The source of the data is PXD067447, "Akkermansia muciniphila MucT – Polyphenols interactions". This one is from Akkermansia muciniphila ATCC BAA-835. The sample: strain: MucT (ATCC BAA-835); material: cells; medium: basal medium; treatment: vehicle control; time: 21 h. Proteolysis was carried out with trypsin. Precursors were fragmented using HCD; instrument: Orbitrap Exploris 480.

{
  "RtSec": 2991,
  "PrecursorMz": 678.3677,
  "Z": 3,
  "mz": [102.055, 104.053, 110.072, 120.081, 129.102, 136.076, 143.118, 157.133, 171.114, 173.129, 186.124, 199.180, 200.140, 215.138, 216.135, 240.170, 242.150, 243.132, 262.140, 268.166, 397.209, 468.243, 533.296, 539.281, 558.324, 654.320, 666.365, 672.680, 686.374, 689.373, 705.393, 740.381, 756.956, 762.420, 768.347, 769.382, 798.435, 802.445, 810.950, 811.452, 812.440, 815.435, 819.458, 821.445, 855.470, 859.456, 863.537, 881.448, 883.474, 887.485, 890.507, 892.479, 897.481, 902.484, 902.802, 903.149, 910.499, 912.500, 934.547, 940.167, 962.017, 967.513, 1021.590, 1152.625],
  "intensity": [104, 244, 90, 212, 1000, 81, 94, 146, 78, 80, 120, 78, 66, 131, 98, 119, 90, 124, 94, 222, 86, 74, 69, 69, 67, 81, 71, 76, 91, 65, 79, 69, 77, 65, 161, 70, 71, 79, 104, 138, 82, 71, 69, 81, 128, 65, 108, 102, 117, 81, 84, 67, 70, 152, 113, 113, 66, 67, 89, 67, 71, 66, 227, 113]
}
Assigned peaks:
102.055 → immonium E
104.053 → immonium M
120.081 → immonium F
240.170 → a2
268.166 → b2
397.209 → b3
468.243 → b4
539.281 → b5
654.320 → b6
672.680 → parent-NH3+++
768.347 → b7
863.537 → y8
881.448 → b8
883.474 → y17++
1021.590 → y10
1152.625 → y11
Shortlist: {"(+26.02)-LQEAADNLMSAGKTLFGKI": "90%"}
Matched intensity: 29%
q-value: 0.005
Protein: Fructose-bisphosphate aldolase (Amuc_0721, B2UQ23)
Position in protein: 325-343
Taxon: Akkermansia muciniphila